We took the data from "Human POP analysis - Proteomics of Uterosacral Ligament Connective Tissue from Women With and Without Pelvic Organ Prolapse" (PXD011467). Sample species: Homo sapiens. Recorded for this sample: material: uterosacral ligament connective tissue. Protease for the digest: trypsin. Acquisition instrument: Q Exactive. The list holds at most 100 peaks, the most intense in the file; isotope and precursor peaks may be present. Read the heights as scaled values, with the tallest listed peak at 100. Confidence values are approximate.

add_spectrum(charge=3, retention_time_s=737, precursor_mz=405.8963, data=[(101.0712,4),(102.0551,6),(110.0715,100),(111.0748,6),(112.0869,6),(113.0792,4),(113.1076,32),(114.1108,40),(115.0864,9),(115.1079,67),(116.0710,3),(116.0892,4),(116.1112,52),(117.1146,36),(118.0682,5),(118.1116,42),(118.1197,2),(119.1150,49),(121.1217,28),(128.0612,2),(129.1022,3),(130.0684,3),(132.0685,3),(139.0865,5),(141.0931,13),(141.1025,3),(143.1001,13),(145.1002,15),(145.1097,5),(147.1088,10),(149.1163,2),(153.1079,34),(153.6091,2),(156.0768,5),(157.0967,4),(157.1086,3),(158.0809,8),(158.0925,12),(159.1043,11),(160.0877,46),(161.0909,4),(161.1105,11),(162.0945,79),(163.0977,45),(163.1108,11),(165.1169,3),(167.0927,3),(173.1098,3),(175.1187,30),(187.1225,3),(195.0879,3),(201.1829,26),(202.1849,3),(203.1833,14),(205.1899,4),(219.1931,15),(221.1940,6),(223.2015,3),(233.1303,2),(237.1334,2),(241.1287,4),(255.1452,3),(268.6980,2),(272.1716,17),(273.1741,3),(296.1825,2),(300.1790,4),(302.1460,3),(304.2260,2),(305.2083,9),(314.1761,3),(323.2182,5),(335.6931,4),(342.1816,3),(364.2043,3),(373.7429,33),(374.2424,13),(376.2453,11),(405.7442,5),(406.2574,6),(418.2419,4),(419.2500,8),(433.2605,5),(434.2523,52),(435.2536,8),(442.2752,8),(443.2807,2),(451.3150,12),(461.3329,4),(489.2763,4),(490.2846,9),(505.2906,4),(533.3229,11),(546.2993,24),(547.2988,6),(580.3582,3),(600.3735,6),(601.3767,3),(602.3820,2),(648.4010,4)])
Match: (+304.21)-EVHGAVGSR (very high)
Modified residues: an iTRAQ 8-plex tag on the N-terminus
Monoisotopic mass: 1214.6674 Da
Error: -0.3 ppm
Matched intensity: 53%
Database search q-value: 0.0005
Protein: Myelin protein P0 (MPZ, P25189)
Residues the ladder does not order: G7-S8
What each peak is:
m/z 102.0551: imm E
m/z 110.0715: imm H
m/z 111.0748: imm H+i
m/z 112.0869: imm R-NH3
m/z 113.1076: reporter
m/z 114.1108: reporter
m/z 115.1079: reporter
m/z 116.1112: reporter
m/z 117.1146: reporter
m/z 118.1116: reporter
m/z 118.1197: reporter
m/z 119.1150: reporter
m/z 121.1217: reporter
m/z 157.1086: y1-H2O
m/z 158.0925: y1-NH3
m/z 160.0877: y3^2
m/z 175.1187: y1
m/z 302.1460: y3-NH3
m/z 335.6931: b3^2
m/z 342.1816: y7^2
m/z 364.2043: b4^2
m/z 418.2419: y4
m/z 434.2523: b1
m/z 435.2536: b1+i
m/z 489.2763: y5
m/z 533.3229: b2
m/z 546.2993: y6
m/z 547.2988: y6+i